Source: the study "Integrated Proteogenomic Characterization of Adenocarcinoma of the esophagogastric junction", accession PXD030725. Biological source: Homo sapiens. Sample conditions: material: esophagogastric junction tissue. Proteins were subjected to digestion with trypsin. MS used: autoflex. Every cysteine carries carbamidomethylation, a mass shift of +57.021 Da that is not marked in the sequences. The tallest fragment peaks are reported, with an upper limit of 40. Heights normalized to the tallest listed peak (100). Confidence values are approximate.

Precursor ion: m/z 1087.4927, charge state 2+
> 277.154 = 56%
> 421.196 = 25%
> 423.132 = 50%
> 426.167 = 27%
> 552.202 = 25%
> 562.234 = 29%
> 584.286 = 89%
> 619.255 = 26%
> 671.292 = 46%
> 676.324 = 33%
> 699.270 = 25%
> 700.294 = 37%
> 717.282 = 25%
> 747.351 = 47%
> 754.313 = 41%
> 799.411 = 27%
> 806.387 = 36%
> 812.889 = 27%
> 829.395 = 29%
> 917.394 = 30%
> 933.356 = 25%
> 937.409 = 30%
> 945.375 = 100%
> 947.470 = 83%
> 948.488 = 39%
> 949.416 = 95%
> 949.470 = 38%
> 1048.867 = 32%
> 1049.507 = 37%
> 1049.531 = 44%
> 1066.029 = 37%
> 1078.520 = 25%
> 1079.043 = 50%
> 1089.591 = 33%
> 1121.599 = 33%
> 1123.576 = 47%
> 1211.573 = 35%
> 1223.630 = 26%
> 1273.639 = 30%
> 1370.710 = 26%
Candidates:
#1 YLCDFTYYTSLYQSHGR | 90%
Calculated monoisotopic mass: 2172.9575 Da
Precursor error: +6.1 ppm
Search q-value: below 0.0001
From protein: Pyroglutamyl-peptidase 1 (PGPEP1, Q9NXJ5)
Protein positions: 147-163
Protein's organism: Homo sapiens
Neutral mass: 2172.971 Da
Residues whose order the peaks leave open: Y1-L2, C3-D4, T6-Y7, Y8-T9, S10-L11, Q13-R17
What each peak is: 277.154 -> b2, 423.132 -> int(CDF), 552.202 -> b4, 584.286 -> y5, 699.270 -> b5, 747.351 -> y6, 945.375 -> b7-H2O, 947.470 -> y8, 949.416 -> y15(2+), 1211.573 -> y10